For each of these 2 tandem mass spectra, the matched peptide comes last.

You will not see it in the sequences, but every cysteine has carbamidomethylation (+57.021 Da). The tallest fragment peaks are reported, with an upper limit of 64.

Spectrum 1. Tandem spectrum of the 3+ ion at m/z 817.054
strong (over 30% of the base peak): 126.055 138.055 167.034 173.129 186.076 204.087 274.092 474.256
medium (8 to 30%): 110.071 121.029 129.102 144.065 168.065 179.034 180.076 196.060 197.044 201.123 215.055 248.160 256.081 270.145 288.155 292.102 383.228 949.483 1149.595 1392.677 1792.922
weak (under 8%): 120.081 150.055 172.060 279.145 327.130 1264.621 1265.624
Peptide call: TVSIQDTVSSSTLPETK with O-linked sugar of composition HexNAc1Hex1NeuAc1 (+656.228 Da); the site is not settled, probability 90%
Identified fragments:
mz,ion
274.09,NeuAc-H2O
474.26,y4
186.08,HexNAc-H2O
204.09,HexNAc
173.13,a2
138.06,HexNAc fragment
201.12,b2
270.15,b3-18
144.07,HexNAc fragment
292.10,NeuAc
1792.92,Y0
949.48,y9
129.10,y1-18
288.16,b3
248.16,y2
168.07,HexNAc-2H2O
1149.60,y11
1392.68,y13
383.23,b4-18
1265.62,y12 M+1
1264.62,y12

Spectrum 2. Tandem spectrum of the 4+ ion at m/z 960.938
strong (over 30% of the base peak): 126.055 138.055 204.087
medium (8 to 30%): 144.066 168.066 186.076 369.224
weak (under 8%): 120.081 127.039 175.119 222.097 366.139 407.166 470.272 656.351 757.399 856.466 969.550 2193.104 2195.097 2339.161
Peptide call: FIN(HexNAc6Hex3Fuc1)ETESTVIVTWTPPR, probability 90%
Protein: Fibronectin (FN1, Q28377)
Position in protein: 1005-1021
Identified fragments:
mz,ion
204.09,HexNAc
138.06,HexNAc fragment
186.08,HexNAc-H2O
168.07,HexNAc-2H2O
144.07,HexNAc fragment
369.22,y3
366.14,HexHexNAc
856.47,y7
2193.10,Y1
757.40,y6
470.27,y4
969.55,y8
120.08,imm. F
656.35,y5
2339.16,Y1+Fuc
175.12,y1

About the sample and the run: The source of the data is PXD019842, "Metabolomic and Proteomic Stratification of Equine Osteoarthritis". Species: Equus caballus. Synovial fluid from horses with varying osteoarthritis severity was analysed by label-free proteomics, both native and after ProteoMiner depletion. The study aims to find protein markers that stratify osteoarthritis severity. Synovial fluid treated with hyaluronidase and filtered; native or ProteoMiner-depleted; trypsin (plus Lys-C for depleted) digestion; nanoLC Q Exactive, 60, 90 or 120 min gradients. Protein digestion was performed with trypsin. Measured on Q Exactive.